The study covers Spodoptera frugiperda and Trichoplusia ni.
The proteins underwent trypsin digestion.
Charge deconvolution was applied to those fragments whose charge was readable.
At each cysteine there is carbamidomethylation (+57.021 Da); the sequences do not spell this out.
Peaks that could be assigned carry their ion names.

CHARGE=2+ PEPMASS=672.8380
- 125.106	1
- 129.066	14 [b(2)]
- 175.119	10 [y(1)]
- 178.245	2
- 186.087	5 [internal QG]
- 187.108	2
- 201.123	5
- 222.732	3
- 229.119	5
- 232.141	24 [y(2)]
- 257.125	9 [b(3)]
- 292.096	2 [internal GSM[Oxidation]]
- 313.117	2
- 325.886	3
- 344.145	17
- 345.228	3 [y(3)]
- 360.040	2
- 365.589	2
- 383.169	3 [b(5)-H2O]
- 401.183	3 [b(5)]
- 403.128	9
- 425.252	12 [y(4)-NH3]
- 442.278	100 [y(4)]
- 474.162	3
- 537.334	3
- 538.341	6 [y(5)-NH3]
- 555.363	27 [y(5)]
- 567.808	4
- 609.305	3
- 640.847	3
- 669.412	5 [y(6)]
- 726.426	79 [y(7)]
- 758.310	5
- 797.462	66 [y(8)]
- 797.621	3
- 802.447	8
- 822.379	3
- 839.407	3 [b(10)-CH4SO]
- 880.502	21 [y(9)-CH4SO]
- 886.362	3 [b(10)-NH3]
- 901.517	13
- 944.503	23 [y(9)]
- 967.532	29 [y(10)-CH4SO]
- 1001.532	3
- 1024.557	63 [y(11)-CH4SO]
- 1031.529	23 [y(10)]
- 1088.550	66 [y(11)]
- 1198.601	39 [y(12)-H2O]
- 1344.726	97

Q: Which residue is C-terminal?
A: That is arginine (R).

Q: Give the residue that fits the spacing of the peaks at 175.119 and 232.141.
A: The residue matching the gap of 57.022 is glycine (G), residue mass 57.021.

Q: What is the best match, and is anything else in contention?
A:
#1 GAQGSM[Oxidation]AGNLPIGR (99%)

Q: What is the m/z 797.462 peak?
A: The signal at m/z 797.462 is annotated y(8): the last 8 residues (AGNLPIGR), charge 1+.

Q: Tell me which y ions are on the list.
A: y1, y2, y3, y4, y5, y6, y7, y8, y9, y10 and y11.

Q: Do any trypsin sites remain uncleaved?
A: No, none.